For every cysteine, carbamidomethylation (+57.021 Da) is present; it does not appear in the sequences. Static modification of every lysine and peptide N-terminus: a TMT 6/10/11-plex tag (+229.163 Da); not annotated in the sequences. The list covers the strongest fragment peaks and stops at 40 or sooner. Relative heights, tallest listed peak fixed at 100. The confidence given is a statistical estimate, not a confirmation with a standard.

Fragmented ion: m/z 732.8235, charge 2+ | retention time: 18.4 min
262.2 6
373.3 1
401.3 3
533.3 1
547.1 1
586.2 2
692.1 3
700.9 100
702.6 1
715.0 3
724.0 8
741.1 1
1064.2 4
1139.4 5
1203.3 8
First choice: GNPPECGM[Oxidation]DSR (90%)
Modifications: oxidation on M8
Molecular formula: C54[13C]4H94N17[15N]O22S2
Calculated mass: 1463.6336 Da
Precursor error: -0.8 ppm
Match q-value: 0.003
Precursor neutral mass: 1463.632 Da
Order not shown by the fragments: G1-N2, P3-E5, C6-D9, S10-R11
Fragment ions:
| m/z | ion |
|---|---|
| 262.2 | y_2 |
| 401.3 | b_2 |
| 741.1 | y_6 |
| 1064.2 | y_9 |
| 1203.3 | b_9 |

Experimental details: This one is from Mus musculus. enzyme=trypsin. Fragmentation type: CID. Fragment masses are of low resolution, good to about 0.5 m/z.